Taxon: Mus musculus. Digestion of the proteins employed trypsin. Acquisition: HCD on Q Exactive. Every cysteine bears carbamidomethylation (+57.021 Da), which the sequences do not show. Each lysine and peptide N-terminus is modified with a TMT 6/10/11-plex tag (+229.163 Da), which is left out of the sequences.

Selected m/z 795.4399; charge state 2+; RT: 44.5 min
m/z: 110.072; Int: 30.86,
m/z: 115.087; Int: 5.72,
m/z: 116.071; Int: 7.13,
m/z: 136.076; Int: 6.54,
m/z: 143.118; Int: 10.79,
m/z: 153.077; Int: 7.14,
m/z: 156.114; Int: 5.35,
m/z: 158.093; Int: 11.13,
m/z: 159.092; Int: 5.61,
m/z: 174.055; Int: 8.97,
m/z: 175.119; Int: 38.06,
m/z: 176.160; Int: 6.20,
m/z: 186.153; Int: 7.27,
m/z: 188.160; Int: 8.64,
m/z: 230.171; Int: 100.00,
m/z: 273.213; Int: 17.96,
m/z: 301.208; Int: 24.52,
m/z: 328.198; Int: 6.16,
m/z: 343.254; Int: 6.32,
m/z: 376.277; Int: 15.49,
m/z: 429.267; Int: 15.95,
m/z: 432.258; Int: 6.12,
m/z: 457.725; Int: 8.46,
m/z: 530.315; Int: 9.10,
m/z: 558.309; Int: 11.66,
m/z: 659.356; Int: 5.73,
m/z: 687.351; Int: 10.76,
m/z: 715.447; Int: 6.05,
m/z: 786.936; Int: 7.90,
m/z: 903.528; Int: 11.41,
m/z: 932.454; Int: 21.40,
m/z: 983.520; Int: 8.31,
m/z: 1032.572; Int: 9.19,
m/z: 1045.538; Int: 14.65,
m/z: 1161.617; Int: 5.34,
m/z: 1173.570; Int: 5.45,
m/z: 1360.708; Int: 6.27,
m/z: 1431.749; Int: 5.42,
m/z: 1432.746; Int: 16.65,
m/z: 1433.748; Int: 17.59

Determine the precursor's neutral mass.
Taking the proton mass 1.00728 off the m/z and then multiplying by 2 gives 1588.865 Da.

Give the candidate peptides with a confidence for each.
- AQEESTGLLSGLR [firm, 99%]

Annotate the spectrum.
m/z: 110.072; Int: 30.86 ?,
m/z: 115.087; Int: 5.72 ?,
m/z: 116.071; Int: 7.13 ?,
m/z: 136.076; Int: 6.54 ?,
m/z: 143.118; Int: 10.79 ?,
m/z: 153.077; Int: 7.14 ?,
m/z: 156.114; Int: 5.35 ?,
m/z: 158.093; Int: 11.13 y1-NH3,
m/z: 159.092; Int: 5.61 ?,
m/z: 174.055; Int: 8.97 ?,
m/z: 175.119; Int: 38.06 y1,
m/z: 176.160; Int: 6.20 ?,
m/z: 186.153; Int: 7.27 ?,
m/z: 188.160; Int: 8.64 ?,
m/z: 230.171; Int: 100.00 tag ion,
m/z: 273.213; Int: 17.96 a1,
m/z: 301.208; Int: 24.52 b1,
m/z: 328.198; Int: 6.16 y3-NH3,
m/z: 343.254; Int: 6.32 ?,
m/z: 376.277; Int: 15.49 ?,
m/z: 429.267; Int: 15.95 b2,
m/z: 432.258; Int: 6.12 y4,
m/z: 457.725; Int: 8.46 ?,
m/z: 530.315; Int: 9.10 a3,
m/z: 558.309; Int: 11.66 b3,
m/z: 659.356; Int: 5.73 a4,
m/z: 687.351; Int: 10.76 b4,
m/z: 715.447; Int: 6.05 y7,
m/z: 786.936; Int: 7.90 ?,
m/z: 903.528; Int: 11.41 y9,
m/z: 932.454; Int: 21.40 b7,
m/z: 983.520; Int: 8.31 ?,
m/z: 1032.572; Int: 9.19 y10,
m/z: 1045.538; Int: 14.65 b8,
m/z: 1161.617; Int: 5.34 y11,
m/z: 1173.570; Int: 5.45 ?,
m/z: 1360.708; Int: 6.27 ?,
m/z: 1431.749; Int: 5.42 ?,
m/z: 1432.746; Int: 16.65 ?,
m/z: 1433.748; Int: 17.59 ?

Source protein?
General transcription factor IIH subunit 4 (Gtf2h4, O70422), residues 83 to 95.